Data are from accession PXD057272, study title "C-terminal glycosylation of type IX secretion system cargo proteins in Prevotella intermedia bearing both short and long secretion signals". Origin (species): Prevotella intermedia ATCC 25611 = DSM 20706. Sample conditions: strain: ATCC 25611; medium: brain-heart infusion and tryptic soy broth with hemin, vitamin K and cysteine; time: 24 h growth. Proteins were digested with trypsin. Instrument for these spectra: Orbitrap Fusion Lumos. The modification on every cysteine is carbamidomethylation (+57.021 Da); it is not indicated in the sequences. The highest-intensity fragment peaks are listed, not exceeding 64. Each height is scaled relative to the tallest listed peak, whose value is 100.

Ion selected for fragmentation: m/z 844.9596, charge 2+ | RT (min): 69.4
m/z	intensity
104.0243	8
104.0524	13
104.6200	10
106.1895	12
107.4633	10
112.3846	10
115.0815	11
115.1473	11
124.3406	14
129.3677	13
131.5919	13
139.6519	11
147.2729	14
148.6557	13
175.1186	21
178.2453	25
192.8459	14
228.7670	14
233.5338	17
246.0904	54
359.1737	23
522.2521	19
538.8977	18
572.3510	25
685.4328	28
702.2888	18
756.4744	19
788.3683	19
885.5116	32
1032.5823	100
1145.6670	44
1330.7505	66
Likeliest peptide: MNLGQIFEAILGVAGR, probability 99%
Chemical formula: C75H125N21O21S
Monoisotopic mass: 1687.9080 Da
Explained peaks:
1032.5823 y10
1330.7505 y13
246.0904 b2
1145.6670 y11
885.5116 y9
685.4328 y7
572.3510 y6
359.1737 b3
175.1186 y1
756.4744 y8
104.0524 imm(M)